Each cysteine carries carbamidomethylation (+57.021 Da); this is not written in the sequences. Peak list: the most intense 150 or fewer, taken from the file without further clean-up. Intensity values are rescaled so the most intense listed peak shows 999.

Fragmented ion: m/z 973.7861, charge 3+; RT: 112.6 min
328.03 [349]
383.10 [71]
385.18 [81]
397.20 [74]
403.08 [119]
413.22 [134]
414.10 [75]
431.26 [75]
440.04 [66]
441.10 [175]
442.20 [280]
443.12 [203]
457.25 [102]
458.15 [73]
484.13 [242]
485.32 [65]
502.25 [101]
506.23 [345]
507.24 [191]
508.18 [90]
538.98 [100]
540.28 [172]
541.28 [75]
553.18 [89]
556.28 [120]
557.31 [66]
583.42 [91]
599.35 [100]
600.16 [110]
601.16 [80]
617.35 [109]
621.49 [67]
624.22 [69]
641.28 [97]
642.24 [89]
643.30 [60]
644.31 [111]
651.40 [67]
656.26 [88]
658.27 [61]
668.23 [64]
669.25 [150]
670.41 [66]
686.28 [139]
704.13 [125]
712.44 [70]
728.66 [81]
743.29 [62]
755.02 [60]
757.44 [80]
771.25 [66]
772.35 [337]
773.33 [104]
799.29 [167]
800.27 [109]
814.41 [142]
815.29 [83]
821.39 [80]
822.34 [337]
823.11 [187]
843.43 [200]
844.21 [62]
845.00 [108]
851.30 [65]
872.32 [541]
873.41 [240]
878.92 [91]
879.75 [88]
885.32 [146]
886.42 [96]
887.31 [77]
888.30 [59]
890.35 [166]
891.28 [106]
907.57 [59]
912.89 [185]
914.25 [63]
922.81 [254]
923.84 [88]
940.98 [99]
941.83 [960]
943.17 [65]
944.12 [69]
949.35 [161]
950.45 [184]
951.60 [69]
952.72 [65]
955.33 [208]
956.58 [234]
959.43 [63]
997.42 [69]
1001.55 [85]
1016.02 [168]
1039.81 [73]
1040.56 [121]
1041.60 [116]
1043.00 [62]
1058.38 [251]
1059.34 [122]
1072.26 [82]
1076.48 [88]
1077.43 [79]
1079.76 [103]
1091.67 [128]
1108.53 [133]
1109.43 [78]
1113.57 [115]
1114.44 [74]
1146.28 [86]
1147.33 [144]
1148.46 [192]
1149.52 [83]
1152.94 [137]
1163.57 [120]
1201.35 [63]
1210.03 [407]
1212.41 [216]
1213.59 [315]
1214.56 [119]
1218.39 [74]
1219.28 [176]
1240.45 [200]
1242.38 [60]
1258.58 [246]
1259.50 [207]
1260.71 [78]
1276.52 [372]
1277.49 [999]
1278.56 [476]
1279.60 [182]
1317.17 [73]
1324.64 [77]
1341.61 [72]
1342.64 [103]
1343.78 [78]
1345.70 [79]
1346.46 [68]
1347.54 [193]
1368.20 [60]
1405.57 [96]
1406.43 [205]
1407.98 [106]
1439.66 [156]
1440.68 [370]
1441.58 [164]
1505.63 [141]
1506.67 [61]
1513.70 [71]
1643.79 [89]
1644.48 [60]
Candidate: SVTDVDSGESVSIPTEDISEPMFHQGR
Assignment confidence: 99%
Chemical formula: C122H191N33O48S; Calculated mass: 2918.3240 Da; Precursor error: +4.3 ppm; Share of listed intensity explained: 21%; Bonds covered: 11 of 26; Organism: Escherichia coli; Order not shown by the fragments: S1-D4, G8-E9, S10-V11, P14-S19, P21-M22, F23-R27
Peak annotations:
- 872.32: y7
- 1210.03: y22++
- 1276.52: b13
- 822.34: y14++
- 922.81: y16++
- 1058.38: b11-H2O
- 873.41: y7 isotope
- 890.35: b9
- 686.28: b7-H2O
- 1108.53: y20++
- 704.13: b7
- 1059.34: b11-H2O isotope
- 1163.57: b12
- 403.08: b4
- 644.31: y5
- 617.35: b6
- 891.28: b9 isotope
- 502.25: b5
- 599.35: b6-H2O
- 878.92: y15++
- 1643.79: y14
- 1076.48: b11
- 1001.55: y8
- 385.18: b4-H2O
- 757.44: y6-H2O
- 959.43: b10-H2O
- 743.29: b8-H2O

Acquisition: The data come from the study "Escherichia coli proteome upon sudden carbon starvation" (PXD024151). The sample was obtained from Escherichia coli. Recorded for this sample: material: cells. Digestion: trypsin. Acquisition details: instrument LTQ Orbitrap Elite, fragmentation CID. The fragment scans are low resolution (about ±0.5 m/z).